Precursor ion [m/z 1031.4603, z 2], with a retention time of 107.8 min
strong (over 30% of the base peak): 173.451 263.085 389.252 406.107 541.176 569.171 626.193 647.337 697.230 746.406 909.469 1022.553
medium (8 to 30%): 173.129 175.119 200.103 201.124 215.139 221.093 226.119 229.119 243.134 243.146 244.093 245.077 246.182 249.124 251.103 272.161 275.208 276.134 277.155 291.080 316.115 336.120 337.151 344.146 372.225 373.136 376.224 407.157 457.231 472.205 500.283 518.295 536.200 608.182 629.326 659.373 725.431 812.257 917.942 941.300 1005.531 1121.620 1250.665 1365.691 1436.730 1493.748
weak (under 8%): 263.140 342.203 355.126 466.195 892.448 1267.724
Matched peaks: 275.21 y2 +KK, 389.25 y3 +N, 518.30 y4 +E, 647.34 y5 +E, 746.41 y6 +V, 909.47 y7 +Y, 1022.55 y8 +L, 1121.62 y9 +V, 1250.67 y10 +E, 1365.69 y11 +D, 1436.73 y12 +A, 1493.75 y13 +G, 291.08 b2 +C[Pyro-carbamidomethyl]F, 406.11 b3 +D, 569.17 b4 +Y, 626.19 b5 +G, 697.23 b6 +A, 812.26 b7 +D, 941.30 b8 +E, 372.23 y3-NH3, 500.28 y4-H2O, 629.33 y5-H2O, 892.45 y7-NH3, 1005.53 y8-NH3, 608.18 b5-H2O, 263.09 a2, 541.18 a4, 201.12 internal EV-CO, 221.09 internal YG, 229.12 internal EV, 243.15 internal NK, 244.09 internal EN, 245.08 internal DE, 263.14 internal YV, 277.16 internal LY, 316.12 internal ADE, 336.12 internal DYG, 342.20 internal EVL, 344.15 internal DEV, 355.13 internal EEN-H2O, 373.14 internal EEN, 376.22 internal VLY, 407.16 internal DYGA, 457.23 internal DEVL, 472.21 internal VEEN
Hits:
  C[Pyro-carbamidomethyl]FDYGADEVLYVEENKK | favoured, 75%
  something unlisted | outside chance, 25%
Neutral mass: 2060.906 Da

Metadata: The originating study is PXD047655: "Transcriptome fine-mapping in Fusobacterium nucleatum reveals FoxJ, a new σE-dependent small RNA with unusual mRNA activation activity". The sample is from Fusobacterium nucleatum subsp. nucleatum ATCC 23726. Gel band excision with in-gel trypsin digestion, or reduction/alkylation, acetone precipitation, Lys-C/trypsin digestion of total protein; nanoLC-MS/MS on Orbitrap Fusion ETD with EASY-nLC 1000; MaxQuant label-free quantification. Sample conditions: strain: ATCC 23726; material: cells; genome: NZ_CP028109.1. The peptides result from digestion with trypsin. Acquired on Orbitrap Fusion with HCD.